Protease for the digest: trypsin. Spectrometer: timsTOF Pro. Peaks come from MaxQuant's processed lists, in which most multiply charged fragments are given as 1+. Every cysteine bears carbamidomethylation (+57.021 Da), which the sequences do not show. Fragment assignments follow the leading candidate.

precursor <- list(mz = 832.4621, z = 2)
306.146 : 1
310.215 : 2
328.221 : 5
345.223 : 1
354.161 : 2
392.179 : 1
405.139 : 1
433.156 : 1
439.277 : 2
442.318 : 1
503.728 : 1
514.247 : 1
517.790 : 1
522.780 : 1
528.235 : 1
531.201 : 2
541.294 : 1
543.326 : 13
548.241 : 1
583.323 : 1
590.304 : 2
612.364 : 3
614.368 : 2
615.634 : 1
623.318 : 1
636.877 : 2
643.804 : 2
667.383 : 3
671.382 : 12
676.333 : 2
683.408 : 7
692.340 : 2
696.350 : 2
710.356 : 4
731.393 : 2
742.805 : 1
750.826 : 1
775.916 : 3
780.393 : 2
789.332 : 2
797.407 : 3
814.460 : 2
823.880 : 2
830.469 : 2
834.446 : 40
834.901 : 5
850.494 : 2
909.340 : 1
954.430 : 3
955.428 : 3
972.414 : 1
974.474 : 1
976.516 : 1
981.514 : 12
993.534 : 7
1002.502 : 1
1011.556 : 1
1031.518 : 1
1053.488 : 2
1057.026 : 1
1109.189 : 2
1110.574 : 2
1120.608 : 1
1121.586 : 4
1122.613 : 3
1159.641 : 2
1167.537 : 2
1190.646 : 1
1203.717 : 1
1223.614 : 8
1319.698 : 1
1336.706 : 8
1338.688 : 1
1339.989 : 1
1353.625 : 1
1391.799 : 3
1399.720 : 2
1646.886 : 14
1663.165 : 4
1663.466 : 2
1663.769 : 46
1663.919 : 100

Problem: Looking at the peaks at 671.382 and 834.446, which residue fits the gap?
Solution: Gap: 163.064 | Match: tyrosine (Y) | Residue mass: 163.063

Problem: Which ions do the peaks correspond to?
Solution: 310.215 -> b2-18; 328.221 -> b2; 345.223 -> y3; 543.326 -> y5; 614.368 -> y6; 671.382 -> y7; 683.408 -> b5; 775.916 -> y13^2; 830.469 -> b6; 834.446 -> y8; 976.516 -> b7-17; 981.514 -> y9; 993.534 -> b7; 1121.586 -> b9; 1223.614 -> y11; 1319.698 -> b11; 1336.706 -> y12; 1663.919 -> parent

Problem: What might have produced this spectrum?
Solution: LK(+86.04)INQFYGAPTAVR (high)

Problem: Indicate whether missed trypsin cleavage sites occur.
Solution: It has none.